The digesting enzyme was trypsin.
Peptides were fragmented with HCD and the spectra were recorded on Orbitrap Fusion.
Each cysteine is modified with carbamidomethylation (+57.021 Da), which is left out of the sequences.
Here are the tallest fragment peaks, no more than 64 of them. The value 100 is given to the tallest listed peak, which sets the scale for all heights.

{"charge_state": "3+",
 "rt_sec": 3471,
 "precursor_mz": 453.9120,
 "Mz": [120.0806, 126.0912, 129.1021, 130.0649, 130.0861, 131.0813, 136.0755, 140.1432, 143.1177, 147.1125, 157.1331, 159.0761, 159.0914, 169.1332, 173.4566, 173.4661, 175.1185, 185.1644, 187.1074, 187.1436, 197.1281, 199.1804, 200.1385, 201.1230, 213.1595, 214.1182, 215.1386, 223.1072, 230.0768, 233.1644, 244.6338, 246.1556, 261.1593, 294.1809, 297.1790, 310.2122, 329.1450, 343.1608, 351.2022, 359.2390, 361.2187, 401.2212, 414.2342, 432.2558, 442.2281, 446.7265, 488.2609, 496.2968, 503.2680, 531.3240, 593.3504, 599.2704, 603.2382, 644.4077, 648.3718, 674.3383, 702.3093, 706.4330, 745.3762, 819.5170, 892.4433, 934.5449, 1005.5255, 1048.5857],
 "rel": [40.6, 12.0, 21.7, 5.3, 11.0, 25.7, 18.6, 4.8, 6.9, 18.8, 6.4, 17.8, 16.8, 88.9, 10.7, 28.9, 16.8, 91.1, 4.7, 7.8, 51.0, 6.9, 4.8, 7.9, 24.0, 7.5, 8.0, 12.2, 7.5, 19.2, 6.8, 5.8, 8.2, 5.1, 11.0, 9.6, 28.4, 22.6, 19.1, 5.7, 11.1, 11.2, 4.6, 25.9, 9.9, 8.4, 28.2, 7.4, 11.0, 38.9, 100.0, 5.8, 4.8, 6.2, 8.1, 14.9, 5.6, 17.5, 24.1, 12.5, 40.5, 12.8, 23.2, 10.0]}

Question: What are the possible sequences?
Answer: GTPVIFAWHGFK - almost certain, 99%

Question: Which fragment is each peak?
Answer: 120.08 Imm-F, 129.10 y1-H2O, 130.09 y1-NH3, 131.08 a2, 147.11 y1, 159.08 b2, 159.09 Imm-W, 244.63 y4++, 294.18 y2, 310.21 int. PVI, 351.20 y3, 401.22 y10+++, 446.73 y7++, 488.26 y4, 503.27 y8++, 674.34 y5, 745.38 y6, 892.44 y7, 1005.53 y8